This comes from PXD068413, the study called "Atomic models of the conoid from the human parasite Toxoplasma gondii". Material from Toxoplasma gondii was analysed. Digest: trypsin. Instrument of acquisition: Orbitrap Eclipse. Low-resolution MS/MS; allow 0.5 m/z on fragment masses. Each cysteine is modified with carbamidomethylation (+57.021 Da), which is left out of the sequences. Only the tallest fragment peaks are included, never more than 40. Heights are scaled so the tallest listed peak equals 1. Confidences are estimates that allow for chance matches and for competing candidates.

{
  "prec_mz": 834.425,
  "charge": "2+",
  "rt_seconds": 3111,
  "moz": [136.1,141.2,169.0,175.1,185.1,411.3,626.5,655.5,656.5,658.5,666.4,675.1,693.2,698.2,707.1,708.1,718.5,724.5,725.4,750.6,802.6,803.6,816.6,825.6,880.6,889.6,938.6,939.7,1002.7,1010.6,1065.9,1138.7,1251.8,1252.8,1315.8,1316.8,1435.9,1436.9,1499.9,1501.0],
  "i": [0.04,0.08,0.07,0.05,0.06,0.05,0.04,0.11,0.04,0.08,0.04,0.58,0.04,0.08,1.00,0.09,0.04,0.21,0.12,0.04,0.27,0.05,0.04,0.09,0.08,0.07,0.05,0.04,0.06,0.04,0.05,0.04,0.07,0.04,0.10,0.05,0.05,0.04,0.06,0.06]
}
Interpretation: APSPPTDLSM(ox)PQALAR
Probability: 99%
Alternatives: none
PTMs: oxidation on M10
Monoisotopic mass: 1666.8349 Da
Explained intensity: 53%
Backbone bonds with an ion: 8 of 15
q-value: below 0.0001
Species: Toxoplasma gondii
Neutral mass: 1666.835 Da
Residues whose order the peaks leave open: A1-P2, P5-D7, P11-A15
Peak labels: y13++ at 707.1, y7 at 802.6, y6 at 655.5, y12 at 1315.8, p-H2O++ at 825.6, y12++ at 658.5, a2 at 141.2, y8 at 889.6, y14 at 1499.9, y9 at 1002.7, y14 13C at 1501.0, y1 at 175.1, y12 13C at 1316.8, y7 13C at 803.6, b7 at 666.4, y14++ at 750.6, y6 13C at 656.5